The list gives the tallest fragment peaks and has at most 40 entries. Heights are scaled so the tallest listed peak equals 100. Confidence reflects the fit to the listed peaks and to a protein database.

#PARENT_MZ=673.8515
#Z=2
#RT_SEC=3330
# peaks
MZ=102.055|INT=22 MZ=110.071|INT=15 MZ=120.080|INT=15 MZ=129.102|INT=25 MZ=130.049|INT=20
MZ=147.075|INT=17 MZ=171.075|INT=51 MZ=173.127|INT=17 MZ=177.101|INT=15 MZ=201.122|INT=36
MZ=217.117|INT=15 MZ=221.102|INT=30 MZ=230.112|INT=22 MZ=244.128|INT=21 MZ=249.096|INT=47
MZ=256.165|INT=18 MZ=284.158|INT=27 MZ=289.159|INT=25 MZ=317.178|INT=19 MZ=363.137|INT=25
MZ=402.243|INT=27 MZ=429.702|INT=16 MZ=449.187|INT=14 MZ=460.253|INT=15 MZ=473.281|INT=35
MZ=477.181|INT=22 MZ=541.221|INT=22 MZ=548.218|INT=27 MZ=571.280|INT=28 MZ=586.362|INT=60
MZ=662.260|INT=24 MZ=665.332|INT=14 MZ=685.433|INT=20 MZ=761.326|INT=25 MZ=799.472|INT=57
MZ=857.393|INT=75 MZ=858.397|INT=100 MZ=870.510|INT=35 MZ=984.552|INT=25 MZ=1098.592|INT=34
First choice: [Gln->pyro-Glu]-QHNNANVLALGGR
Confidence: high
Modified residues: cyclisation to pyroglutamate on the N-terminus
Calculated monoisotopic mass: 1345.6851 Da
Explained intensity: 48%
Cleavages seen: 9 of 12
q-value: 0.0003
Protein: Ribose 5-phosphate isomerase B (rpiB, A0ABX6JCZ3)
Taxon: Blautia producta
Precursor neutral mass: 1345.688 Da
Order not fixed by the main ion series: Q1-H2, G11-R13
Fragment annotation: 110.071: immonium H, 221.102: a2, 249.096: b2, 289.159: y3, 363.137: b3, 402.243: y4, 449.187: a4, 473.281: y5, 477.181: b4, 548.218: b5, 586.362: y6, 662.260: b6, 665.332: prec-NH3 2+, 685.433: y7, 761.326: b7, 799.472: y8, 870.510: y9, 984.552: y10, 1098.592: y11

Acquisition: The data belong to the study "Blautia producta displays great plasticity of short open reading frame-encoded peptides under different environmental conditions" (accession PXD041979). The sample comes from Blautia producta ATCC 27340 = DSM 2950. Conditions of this sample: strain: DSM 2950; genome: CP039126; material: cells; time: exponential phase; medium: YCFA; extract: low-molecular-weight fraction, basic depletion (ACN/TEAB). Enzyme: trypsin. Frag. method: HCD.